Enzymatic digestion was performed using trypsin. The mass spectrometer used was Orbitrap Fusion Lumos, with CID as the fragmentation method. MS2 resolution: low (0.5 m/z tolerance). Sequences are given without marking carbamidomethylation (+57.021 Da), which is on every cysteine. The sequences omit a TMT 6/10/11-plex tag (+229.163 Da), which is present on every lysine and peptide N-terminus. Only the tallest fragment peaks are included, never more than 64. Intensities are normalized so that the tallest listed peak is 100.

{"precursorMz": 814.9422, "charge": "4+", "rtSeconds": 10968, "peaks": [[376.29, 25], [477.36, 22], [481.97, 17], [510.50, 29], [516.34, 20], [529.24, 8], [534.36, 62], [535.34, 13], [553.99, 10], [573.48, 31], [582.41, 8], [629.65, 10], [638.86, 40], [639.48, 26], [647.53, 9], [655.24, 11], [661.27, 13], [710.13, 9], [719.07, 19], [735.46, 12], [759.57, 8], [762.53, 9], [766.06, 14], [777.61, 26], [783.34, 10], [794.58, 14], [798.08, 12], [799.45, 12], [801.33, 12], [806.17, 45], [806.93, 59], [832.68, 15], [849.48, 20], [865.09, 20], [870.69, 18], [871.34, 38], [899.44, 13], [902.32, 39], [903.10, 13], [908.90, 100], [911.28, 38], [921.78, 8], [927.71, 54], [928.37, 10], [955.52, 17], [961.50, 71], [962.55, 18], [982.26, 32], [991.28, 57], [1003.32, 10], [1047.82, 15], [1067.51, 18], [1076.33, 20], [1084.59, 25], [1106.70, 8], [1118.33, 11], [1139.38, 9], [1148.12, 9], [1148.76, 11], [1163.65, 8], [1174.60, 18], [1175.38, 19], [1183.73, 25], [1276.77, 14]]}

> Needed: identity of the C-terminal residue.
Lysine [K].

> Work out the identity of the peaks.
{"376.29": "y1", "477.36": "y2", "516.34": "y3-H2O", "534.36": "y3", "535.34": "y3 13C", "638.86": "b12²⁺", "647.53": "y4", "661.27": "y13³⁺", "710.13": "b13-H2O²⁺", "719.07": "b13²⁺", "735.46": "b5", "762.53": "y5", "766.06": "y17³⁺", "849.48": "b7", "911.28": "y12²⁺", "991.28": "y13²⁺", "1003.32": "b16²⁺", "1047.82": "y14²⁺", "1076.33": "y15²⁺", "1106.70": "b10", "1118.33": "b18²⁺", "1148.12": "y17²⁺", "1163.65": "b11", "1174.60": "b19²⁺", "1276.77": "b12"}

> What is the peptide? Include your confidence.
SAYALGGLGSGICPNKETLM(+15.99)DLGTK (prob. 0.99)

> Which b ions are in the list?
b5, b7, b10, b11, b12, b13, b16, b18 and b19.